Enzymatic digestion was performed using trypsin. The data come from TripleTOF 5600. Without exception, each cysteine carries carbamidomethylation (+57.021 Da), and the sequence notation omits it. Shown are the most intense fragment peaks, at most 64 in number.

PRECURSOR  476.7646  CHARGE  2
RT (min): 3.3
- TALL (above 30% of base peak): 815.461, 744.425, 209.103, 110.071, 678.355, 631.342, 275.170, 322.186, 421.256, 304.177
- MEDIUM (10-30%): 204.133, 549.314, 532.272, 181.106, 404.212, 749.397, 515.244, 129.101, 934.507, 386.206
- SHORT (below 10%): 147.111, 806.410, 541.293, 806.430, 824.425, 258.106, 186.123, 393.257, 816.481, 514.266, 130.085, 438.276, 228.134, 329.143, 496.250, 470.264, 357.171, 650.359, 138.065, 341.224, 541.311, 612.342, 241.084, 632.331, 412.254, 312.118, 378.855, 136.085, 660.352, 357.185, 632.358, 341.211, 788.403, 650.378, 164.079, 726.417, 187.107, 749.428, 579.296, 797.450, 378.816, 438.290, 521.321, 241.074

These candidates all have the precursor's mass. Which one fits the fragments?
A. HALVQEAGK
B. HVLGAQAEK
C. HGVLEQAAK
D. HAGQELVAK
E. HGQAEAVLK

Option: A; peptide: HALVQEAGK. Looking at matched b and y ions, we get 15 for A, 3 for B, 3 for C, 5 for D and 3 for E.

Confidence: secure
Peak annotations: 110.071: immonium H | 129.101: y1-H2O | 130.085: y1-NH3 | 147.111: y1 | 181.106: a2 | 186.123: y2-H2O | 187.107: y2-NH3 | 204.133: y2 | 209.103: b2 | 228.134: internal VQ | 258.106: internal QE | 275.170: y3 | 304.177: b3-H2O | 322.186: b3 | 329.143: internal QEA | 386.206: y4-H2O | 393.257: a4 | 404.212: y4 | 412.254: internal ALVQ | 421.256: b4 | 514.266: y5-H2O | 515.244: y5-NH3 | 521.321: a5 | 532.272: y5 | 549.314: b5 | 631.342: y6 | 650.359: a6 | 660.352: b6-H2O | 678.355: b6 | 726.417: y7-H2O | 744.425: y7 | 749.397: b7 | 788.403: b8-H2O | 797.450: y8-H2O | 806.410: b8 | 815.461: y8